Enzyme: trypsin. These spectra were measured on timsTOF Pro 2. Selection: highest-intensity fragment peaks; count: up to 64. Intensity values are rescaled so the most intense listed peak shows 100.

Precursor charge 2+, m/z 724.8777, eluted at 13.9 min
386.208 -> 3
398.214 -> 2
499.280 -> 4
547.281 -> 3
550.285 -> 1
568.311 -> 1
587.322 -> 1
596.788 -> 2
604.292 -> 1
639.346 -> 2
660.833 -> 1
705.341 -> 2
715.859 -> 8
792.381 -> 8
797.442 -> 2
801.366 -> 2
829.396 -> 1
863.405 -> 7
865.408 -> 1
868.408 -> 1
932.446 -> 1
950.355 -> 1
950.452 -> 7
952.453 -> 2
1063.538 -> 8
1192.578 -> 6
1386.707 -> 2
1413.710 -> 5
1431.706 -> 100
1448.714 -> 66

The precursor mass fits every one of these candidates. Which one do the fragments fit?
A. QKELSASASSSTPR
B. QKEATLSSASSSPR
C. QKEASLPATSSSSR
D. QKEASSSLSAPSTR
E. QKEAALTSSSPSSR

A, which is QKELSASASSSTPR. Ion types: b and y; matched: 11 for A, 5 for B, 6 for C, 5 for D and 5 for E.

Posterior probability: 90%
Explained peaks:
ion	m/z
precursor-H2O²⁺	715.859
y(11)	1063.538
y(8)	792.381
y(9)	863.405
y(10)	950.452
y(12)	1192.578
b(4)	499.280
y(5)	547.281
b(3)	386.208
b(6)-H2O	639.346
y(7)	705.341
y(12)²⁺	596.788
y(10)-H2O	932.446
y(13)²⁺	660.833
b(5)-H2O	568.311